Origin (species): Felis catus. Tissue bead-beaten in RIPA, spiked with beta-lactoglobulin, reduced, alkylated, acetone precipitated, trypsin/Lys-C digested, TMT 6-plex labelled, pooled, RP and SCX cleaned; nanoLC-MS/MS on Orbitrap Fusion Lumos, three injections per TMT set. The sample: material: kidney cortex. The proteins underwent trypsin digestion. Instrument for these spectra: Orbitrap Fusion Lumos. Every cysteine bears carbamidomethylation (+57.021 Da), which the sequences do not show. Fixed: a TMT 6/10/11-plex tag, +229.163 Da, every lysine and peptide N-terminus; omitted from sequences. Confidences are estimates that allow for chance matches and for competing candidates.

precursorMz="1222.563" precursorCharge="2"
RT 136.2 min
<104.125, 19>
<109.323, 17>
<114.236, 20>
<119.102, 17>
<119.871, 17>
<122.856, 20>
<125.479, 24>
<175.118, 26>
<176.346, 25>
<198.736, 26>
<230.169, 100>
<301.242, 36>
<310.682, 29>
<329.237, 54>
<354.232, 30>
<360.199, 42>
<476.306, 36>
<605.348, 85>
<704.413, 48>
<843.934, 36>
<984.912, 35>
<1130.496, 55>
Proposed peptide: VFEVMNSYDLGCGPGGGDNAR, probability 0.90
PTMs: only the fixed ones; Theoretical neutral mass: 2443.1099 Da; Share of listed intensity explained: 65%; Bond coverage: 7 of 20; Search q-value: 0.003; From protein: C4a anaphylatoxin (A0ABI7YU38); Residues: 728-748; Species: Felis catus; Measured neutral mass: 2443.111 Da; Order taken from the database: M5-D9, L10-D18, N19-A20
Peak annotations:
175.118	y(1)
360.199	y(3)
1130.496	y(12)
984.912	y(19) 2+
329.237	b(1)
476.306	b(2)
605.348	b(3)
704.413	b(4)
301.242	a(1)
230.169	intact tag